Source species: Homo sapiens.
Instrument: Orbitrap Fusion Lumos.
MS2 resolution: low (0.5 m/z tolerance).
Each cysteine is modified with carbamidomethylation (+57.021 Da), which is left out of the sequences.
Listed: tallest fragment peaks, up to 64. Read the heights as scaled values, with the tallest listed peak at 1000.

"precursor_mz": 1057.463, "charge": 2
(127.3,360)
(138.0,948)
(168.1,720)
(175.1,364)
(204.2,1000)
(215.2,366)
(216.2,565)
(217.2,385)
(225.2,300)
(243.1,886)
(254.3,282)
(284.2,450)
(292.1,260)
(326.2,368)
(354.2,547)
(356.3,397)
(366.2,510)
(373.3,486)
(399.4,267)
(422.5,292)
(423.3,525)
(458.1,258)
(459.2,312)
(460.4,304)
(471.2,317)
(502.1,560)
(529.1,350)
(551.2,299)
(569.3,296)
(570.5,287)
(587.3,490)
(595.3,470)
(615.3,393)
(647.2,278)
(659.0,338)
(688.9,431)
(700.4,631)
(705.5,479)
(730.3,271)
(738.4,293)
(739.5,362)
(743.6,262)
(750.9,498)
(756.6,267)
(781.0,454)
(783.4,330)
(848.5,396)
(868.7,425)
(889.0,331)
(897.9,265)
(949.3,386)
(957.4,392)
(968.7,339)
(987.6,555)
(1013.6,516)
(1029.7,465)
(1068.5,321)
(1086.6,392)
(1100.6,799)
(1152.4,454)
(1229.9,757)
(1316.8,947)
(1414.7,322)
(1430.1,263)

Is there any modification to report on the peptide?
Yes. Present: phosphorylation on S15.

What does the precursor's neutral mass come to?
A neutral mass of 2112.911 Da follows from (m/z − 1.00728) × 2.

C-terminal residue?
Arginine, i.e. R.

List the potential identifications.
ELESQISELQEDLES[Phospho]ER
ID confidence: 99%
Other candidates: none in contention

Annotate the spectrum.
175.1,y1
471.2,y3
957.4,y7
1414.7,y11
243.1,b2
459.2,b4
587.3,b5
700.4,b6
1029.7,b9
373.3,y3-H3PO4
502.1,y4-H3PO4
730.3,y6-H3PO4
987.6,y8-H3PO4
1100.6,y9-H3PO4
551.2,y9-H3PO4(2+)
659.0,y11-H3PO4(2+)
225.2,b2-H2O
354.2,b3-H2O
569.3,b5-H2O
215.2,a2
615.3,y5-H3PO4 or y10-H3PO4(2+)